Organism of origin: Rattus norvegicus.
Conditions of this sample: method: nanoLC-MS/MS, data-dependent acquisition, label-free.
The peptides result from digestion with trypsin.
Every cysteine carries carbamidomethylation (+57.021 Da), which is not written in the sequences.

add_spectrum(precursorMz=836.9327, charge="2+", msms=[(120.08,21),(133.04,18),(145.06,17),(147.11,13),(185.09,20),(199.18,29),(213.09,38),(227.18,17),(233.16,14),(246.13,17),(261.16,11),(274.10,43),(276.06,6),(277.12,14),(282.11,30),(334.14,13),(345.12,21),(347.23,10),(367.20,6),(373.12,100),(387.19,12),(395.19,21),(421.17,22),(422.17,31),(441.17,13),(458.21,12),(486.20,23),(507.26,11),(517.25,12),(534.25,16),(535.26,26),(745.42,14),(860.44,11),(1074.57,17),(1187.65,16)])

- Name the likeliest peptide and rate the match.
  PDCIITLDGNNLTVK
ID confidence: firm

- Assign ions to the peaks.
  373.12 (b3+); 213.09 (b2+); 486.20 (b4+); 345.12 (a3+); 185.09 (a2+); 133.04 (C(cam) immonium); 1074.57 (y10+); 1187.65 (y11+); 745.42 (y7+); 147.11 (y1+); 387.19 (internal-TLDG); 458.21 (a4+); 860.44 (y8+); 347.23 (y3+)

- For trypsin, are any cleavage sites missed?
  None were missed.